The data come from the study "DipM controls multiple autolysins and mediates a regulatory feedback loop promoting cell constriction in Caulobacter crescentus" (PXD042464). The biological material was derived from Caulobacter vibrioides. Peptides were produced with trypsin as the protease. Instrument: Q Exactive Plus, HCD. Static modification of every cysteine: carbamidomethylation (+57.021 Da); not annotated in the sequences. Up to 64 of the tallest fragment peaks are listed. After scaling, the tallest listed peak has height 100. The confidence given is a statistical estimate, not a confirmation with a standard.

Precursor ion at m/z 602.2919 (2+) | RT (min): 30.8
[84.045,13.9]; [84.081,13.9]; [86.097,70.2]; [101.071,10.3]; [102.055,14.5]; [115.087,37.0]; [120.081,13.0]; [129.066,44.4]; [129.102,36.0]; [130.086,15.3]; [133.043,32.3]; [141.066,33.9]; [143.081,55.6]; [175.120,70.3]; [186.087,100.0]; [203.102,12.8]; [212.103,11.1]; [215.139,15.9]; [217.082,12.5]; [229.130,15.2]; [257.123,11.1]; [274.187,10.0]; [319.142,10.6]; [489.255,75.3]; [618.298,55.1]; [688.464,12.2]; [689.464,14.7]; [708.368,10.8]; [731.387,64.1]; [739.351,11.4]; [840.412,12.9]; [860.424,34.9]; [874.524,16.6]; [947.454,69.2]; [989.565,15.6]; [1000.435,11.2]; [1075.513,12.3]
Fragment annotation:
175.120 y1
489.255 y4
618.298 y5
731.387 y6
860.424 y7
947.454 y8
1075.513 y10
129.066 b2
186.087 b3
257.123 b4
101.071 a2
229.130 a4
217.082 int. SE
84.045 immonium E-H2O
86.097 immonium L/I
102.055 immonium E
Assignment: AGGASELEGAWR
Probability: 99%
Precursor error: +1.0 ppm; Protein: Uncharacterized protein (CCNA_03773, A0A0H3CFW6); Protein positions: 226-237; Observed mass: 1202.569 Da; Stretches of unproven order: A1-G2, G9-W11